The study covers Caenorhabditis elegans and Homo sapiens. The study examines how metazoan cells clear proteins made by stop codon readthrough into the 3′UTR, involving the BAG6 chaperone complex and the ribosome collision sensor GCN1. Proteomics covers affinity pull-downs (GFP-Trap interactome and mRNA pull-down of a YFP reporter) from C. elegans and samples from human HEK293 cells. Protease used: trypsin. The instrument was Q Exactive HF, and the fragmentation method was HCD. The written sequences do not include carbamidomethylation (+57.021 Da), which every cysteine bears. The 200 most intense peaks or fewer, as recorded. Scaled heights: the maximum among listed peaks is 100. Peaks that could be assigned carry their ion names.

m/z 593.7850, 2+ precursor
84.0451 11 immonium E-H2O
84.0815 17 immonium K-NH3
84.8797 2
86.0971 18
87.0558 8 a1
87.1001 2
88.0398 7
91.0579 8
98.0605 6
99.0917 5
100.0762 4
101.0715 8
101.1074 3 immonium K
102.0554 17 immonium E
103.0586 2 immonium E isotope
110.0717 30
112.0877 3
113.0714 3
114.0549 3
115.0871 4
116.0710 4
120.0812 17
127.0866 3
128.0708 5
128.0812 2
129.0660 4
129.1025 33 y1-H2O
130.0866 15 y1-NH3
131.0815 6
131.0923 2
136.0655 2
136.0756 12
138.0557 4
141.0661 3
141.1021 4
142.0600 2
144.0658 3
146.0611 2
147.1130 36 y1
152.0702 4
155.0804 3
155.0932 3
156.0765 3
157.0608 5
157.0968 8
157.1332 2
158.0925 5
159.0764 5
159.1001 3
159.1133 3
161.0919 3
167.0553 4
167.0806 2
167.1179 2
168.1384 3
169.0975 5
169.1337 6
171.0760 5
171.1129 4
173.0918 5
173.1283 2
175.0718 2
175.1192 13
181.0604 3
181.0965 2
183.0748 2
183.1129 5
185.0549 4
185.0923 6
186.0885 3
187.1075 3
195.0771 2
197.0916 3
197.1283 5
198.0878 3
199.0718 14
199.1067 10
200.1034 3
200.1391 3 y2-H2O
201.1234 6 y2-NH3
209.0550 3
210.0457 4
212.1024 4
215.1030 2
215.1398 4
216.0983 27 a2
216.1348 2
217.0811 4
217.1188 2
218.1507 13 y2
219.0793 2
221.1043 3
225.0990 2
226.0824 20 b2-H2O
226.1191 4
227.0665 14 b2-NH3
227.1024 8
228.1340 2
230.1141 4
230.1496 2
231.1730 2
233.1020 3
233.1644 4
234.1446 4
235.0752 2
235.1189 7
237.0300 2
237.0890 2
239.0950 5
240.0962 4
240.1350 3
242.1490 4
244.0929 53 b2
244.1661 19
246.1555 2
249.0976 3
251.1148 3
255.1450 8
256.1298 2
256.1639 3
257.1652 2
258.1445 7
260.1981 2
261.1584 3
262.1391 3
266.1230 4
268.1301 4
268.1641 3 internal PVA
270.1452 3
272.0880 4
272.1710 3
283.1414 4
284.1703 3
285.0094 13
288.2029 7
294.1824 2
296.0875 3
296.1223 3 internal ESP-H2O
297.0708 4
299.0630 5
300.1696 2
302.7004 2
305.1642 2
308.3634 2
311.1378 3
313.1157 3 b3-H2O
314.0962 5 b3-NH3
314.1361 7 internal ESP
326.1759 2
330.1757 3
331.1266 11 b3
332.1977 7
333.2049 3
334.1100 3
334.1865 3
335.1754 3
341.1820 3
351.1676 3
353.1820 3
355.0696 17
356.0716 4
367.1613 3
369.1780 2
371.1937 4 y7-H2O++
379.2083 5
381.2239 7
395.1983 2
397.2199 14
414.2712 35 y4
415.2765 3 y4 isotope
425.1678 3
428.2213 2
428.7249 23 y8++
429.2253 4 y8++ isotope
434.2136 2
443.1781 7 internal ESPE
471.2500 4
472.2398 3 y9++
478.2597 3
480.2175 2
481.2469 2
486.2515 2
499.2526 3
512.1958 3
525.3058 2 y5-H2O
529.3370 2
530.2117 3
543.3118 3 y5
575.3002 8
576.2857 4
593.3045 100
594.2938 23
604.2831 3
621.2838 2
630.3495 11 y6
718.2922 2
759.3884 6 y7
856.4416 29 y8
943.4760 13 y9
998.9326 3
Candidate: NESPESEPVAK, probability 0.99
Formula: C49H79N13O21 | Calculated mass: 1185.5513 Da | Source protein: Nucleolar protein 16 (CELE_F49E2.5, A0A4V0IKJ7) | Organism: Caenorhabditis elegans | Order not shown by the fragments: N1-E2, P8-V9